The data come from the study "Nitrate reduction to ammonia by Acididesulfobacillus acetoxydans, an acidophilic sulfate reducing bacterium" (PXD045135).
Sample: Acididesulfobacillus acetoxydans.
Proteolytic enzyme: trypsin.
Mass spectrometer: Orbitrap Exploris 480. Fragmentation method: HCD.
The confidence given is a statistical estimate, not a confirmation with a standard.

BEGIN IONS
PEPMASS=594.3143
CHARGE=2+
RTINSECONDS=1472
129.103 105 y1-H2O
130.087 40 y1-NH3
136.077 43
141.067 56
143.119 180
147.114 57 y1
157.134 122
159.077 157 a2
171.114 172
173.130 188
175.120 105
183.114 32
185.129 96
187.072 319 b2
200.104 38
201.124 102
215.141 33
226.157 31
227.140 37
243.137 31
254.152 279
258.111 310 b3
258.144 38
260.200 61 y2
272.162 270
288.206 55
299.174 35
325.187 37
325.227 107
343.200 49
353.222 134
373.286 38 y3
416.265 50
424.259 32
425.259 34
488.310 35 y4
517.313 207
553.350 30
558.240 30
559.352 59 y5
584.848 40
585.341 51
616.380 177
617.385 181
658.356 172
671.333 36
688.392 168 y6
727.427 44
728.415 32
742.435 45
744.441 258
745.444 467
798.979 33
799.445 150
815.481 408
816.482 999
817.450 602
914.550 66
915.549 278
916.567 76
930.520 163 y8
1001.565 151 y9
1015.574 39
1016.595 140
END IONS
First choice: GEALEEADLLK, 0.99
Theoretical neutral mass: 1186.6081 Da
Precursor mass error: +5.0 ppm
Cleavages seen: 8 of 10
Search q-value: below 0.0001
Protein match: Lambda repressor-like, DNA-binding domain protein (DEACI_1504, A0A8S0WYM4)
Residues: 149-159
Species: Acididesulfobacillus acetoxydans
Measured neutral mass: 1186.614 Da
Order not shown by the fragments: G1-E2, L4-E5
Likely interfering peptide: GLTVAQVTQLR [z=2] - b2 171.11, y1 175.12, b3 272.16, y2 288.21, y3 416.27, y4 517.31, y5 616.38, y6 744.44, y7 815.48, y8 914.55